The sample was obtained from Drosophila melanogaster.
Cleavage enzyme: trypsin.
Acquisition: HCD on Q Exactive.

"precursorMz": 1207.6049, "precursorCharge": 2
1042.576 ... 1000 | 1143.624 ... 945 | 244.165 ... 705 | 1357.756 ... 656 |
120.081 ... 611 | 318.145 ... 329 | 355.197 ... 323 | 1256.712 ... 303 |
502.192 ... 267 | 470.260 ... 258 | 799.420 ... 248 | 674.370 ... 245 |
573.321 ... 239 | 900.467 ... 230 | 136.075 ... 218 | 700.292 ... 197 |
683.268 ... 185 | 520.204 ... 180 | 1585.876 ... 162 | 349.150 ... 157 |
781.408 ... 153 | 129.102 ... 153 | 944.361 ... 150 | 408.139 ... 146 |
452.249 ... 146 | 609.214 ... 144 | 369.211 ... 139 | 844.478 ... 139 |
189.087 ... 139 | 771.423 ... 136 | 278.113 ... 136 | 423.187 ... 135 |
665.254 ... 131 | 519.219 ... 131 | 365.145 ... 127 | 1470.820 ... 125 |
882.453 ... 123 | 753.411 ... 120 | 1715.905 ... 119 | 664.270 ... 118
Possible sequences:
1. STFSNYEDITITPTGLTSLEPK	99%
Modified residues: none
Molecular formula: C107H168N24O39
Calculated mass: 2413.1901 Da
Precursor mass error: +2.2 ppm
Bonds covered: 13 of 21
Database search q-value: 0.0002
Observed mass: 2413.195 Da
Identified fragments: [(120.081, "Imm-F"), (129.102, "y1-H2O+"), (136.075, "Imm-Y"), (189.087, "b2+"), (244.165, "y2+"), (278.113, "int(NY)"), (318.145, "b3-H2O+"), (349.150, "int(FSN)"), (355.197, "y3-H2O+"), (365.145, "int(SNY)"), (369.211, "int(PTGL)"), (408.139, "int(YED)"), (423.187, "b4+"), (470.260, "int(PTGLT)"), (519.219, "b5-H2O+"), (520.204, "b5-NH3+"), (573.321, "y5+"), (674.370, "y6+"), (683.268, "b6-NH3+"), (700.292, "b6+"), (844.478, "y8+"), (944.361, "b8+"), (1042.576, "y10+"), (1143.624, "y11+"), (1256.712, "y12+"), (1357.756, "y13+"), (1585.876, "y15+")]